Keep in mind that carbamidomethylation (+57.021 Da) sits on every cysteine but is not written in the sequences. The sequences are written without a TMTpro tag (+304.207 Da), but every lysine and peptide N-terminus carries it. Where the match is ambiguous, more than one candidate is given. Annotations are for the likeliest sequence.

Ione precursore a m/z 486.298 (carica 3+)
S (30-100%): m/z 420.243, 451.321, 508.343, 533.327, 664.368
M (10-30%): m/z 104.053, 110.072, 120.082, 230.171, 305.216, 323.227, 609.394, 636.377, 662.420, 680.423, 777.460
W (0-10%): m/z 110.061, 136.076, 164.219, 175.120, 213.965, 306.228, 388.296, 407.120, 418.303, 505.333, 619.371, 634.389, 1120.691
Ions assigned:
- 104.053: M immonium
- 305.216: whole tag
- 420.243: b1
- 451.321: y1
- 505.333: a2
- 508.343: y2
- 533.327: b2
- 609.394: y3
- 636.377: a3
- 662.420: y4-H2O
- 664.368: b3
- 680.423: y4
- 777.460: b4
Ranking:
- DIMLATGK (almost certain, 99%)
Formula: C52[13C]14H115N11[15N]4O18S | Intensity explained: 78% | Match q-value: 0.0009 | Protein's organism: Mus musculus | Observed mass: 1455.872 Da

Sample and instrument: This sample is of Mus musculus origin. Peptides were generated by digestion with trypsin. Acquisition was done on Orbitrap Fusion Lumos.